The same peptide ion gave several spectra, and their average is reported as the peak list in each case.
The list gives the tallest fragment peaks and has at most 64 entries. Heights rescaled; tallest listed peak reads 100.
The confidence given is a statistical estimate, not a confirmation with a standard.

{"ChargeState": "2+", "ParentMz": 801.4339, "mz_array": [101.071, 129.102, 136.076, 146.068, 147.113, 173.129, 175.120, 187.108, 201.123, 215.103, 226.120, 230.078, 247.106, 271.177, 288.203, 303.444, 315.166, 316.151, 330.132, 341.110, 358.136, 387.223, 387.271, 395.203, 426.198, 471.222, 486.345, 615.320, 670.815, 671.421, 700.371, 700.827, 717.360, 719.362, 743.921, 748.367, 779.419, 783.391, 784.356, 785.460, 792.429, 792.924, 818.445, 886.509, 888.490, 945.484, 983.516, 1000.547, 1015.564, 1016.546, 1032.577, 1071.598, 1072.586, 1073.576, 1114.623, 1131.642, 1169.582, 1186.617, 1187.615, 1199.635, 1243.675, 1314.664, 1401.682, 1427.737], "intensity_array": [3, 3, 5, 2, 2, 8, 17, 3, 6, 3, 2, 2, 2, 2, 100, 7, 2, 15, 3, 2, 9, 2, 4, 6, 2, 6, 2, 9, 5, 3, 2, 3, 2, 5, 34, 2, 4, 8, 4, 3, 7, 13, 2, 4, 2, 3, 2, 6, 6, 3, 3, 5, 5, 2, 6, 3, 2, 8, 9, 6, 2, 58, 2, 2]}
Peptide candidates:
* DNQIVTLTASRDLR [0.99]
Modifications: none
Molecular formula: C66H116N22O24
Protein's organism: Escherichia coli
Residues the ladder does not order: T6-L7, T8-R11
Ions assigned: 101.07 Imm-Q, 173.13 VT-28 internal, 175.12 y(1), 201.12 VT internal, 230.08 b(2), 271.18 y(2)-17, 288.20 y(2), 341.11 b(3)-17, 358.14 b(3), 387.22 TLTA internal, 471.22 b(4), 700.37 y(6)-17, 743.92 y(13)(2+), 792.43 p-18(2+), 792.92 p-17(2+), 818.45 y(7), 1015.56 y(9)-17, 1032.58 y(9), 1114.62 y(10)-17, 1131.64 y(10), 1199.64 b(11), 1314.66 b(12), 1427.74 b(13)

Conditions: The analysed material came from Escherichia coli. Fragmentation mode: HCD.